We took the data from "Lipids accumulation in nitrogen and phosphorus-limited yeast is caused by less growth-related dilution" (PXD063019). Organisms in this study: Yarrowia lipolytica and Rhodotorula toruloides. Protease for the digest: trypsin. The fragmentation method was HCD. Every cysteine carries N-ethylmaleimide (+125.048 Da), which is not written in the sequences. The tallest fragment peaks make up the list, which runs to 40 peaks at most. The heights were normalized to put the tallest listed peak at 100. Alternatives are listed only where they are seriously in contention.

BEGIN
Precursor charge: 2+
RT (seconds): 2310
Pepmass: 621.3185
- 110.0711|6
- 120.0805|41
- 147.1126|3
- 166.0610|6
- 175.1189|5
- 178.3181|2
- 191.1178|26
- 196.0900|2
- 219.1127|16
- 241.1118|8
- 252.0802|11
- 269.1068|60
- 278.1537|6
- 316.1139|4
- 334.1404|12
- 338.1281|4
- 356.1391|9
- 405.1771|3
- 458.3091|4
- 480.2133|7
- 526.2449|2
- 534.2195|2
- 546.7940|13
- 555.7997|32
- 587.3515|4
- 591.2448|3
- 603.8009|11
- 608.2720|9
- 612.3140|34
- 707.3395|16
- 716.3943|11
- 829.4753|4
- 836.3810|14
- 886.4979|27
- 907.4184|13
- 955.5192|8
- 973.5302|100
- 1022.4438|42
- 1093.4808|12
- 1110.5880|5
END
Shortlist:
- MHSGIEEAVIR: near certain
Mass error: -0.8 ppm | Intensity explained: 56% | Order not shown by the fragments: A8-I10
Peak labels:
immonium H	110.0711
y1	175.1189
a2	241.1118
b2	269.1068
b3-H2O	338.1281
b3	356.1391
y4	458.3091
b5	526.2449
y10-H2O^2+	546.7940
y10^2+	555.7997
y5	587.3515
precursor-H2O^2+	612.3140
y6	716.3943
y7	829.4753
y8	886.4979
y9-H2O	955.5192
y9	973.5302
y10	1110.5880
Further peaks fit a co-eluting peptide: FADAEVQSDMK (2+), giving y1 147.1126, b2 219.1127, y2 278.1537, b3 334.1404, b4 405.1771, y4 480.2133, b5 534.2195, y5 608.2720, y6 707.3395, y7 836.3810, y8 907.4184, y9 1022.4438, y10 1093.4808